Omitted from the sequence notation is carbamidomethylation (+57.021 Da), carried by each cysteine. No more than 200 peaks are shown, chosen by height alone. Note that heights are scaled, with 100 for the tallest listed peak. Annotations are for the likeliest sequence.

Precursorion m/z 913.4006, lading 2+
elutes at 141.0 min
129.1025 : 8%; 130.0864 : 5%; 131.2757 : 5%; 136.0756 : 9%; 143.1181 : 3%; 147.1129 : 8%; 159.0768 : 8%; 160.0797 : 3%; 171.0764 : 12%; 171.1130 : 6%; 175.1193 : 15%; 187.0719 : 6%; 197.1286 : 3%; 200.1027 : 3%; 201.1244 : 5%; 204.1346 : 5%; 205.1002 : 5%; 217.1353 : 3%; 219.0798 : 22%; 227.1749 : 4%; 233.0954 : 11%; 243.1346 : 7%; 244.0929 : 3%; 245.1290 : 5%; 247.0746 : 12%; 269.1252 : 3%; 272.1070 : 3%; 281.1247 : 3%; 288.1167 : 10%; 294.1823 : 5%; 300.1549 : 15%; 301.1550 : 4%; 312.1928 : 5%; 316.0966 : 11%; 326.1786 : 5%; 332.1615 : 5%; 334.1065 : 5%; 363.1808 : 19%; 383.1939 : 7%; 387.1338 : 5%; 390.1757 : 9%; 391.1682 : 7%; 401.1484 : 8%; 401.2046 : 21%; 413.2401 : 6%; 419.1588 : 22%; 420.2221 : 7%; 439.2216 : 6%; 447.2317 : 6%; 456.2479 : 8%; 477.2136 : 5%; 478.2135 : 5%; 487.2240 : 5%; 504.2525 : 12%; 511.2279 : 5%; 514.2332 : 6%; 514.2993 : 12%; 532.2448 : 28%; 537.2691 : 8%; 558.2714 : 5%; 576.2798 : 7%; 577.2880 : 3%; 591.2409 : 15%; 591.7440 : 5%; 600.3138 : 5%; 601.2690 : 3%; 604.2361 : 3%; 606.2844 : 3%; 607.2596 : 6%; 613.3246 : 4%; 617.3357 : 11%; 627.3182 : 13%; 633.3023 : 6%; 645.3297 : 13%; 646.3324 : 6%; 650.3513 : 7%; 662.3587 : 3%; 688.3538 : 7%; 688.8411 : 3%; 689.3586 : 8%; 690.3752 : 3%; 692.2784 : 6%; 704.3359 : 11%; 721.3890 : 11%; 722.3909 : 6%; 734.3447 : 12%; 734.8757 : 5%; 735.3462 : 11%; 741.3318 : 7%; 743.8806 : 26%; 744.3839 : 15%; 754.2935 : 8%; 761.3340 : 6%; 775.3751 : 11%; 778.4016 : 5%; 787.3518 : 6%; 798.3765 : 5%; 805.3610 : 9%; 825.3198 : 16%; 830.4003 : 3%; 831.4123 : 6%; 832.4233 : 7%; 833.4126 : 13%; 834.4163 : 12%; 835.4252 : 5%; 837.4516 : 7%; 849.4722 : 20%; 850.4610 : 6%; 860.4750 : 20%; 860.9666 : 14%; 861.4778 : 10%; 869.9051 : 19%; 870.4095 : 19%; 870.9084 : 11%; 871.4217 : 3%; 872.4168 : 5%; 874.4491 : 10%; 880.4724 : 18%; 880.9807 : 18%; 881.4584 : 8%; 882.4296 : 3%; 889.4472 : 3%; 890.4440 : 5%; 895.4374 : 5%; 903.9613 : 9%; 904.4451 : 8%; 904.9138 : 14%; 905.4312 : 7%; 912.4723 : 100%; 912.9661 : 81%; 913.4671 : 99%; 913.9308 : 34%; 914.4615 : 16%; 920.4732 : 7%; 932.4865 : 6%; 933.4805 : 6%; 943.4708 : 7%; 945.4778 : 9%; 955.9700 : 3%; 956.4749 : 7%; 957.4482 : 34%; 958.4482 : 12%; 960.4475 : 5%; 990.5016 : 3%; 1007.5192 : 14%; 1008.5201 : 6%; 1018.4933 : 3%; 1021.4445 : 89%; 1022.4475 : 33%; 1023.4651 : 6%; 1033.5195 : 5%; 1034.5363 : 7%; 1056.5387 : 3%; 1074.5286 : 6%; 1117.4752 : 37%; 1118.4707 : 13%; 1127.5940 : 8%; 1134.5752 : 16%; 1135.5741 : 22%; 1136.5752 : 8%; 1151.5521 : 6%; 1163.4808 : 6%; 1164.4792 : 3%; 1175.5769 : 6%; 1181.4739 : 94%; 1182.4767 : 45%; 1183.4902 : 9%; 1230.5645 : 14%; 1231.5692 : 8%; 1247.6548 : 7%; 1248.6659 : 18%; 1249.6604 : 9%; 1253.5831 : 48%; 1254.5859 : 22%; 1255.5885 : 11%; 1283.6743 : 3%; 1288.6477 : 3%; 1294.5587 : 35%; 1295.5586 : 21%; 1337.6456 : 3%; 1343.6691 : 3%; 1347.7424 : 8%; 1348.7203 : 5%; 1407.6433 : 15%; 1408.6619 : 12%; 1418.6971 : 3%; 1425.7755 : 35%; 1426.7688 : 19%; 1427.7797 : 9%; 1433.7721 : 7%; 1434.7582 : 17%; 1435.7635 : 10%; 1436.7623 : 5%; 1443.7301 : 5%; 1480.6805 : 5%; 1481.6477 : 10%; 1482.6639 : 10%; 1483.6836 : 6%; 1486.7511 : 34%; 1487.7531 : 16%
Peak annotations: y1 = 175.12, a2 = 205.10, b2 = 233.10, b3-H2O = 272.11, TGE internal = 288.12, GEL internal = 300.15, GEL internal M+1 = 301.16, y3 = 363.18, b4-H2O = 401.15, TGEL internal = 401.20, GELI internal = 413.24, b4 = 419.16, y4 = 478.21, a5 = 504.25, y9 2+ = 511.23, b5-H2O = 514.23, b5 = 532.24, y10 2+ = 591.24, y10 2+ M+1 = 591.74, a6 = 617.34, b6-H2O = 627.32, b6 = 645.33, b6 M+1 = 646.33, y6 = 754.29, b7-H2O = 787.35, b7 = 805.36, y7 = 825.32, y9-CH4SO = 957.45, y9-CH4SO M+1 = 958.45, y9 = 1021.44, y9 M+1 = 1022.45, y10-CH4SO = 1117.48, y10-CH4SO M+1 = 1118.47, y10 = 1181.47, y10 M+1 = 1182.48, y10 M+2 = 1183.49, y11-CH4SO = 1230.56, y11-CH4SO M+1 = 1231.57, y11 = 1294.56, y11 M+1 = 1295.56, y12 = 1407.64
Matches:
1) MTGELICPVAM(+15.99)EN(+0.98)GMR	98%
Mods: oxidation on M11 and deamidation on N13 | Error: -0.7 ppm | Bond coverage: 10 of 15 | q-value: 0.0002 | Measured neutral mass: 1824.787 Da | Residues whose order the peaks leave open: M1-T2, G3-E4, P8-V9, M11-E12, G14-M15

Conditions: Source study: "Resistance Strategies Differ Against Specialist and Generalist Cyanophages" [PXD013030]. The peptides result from digestion with trypsin. Instrument and fragmentation method: Q Exactive, HCD.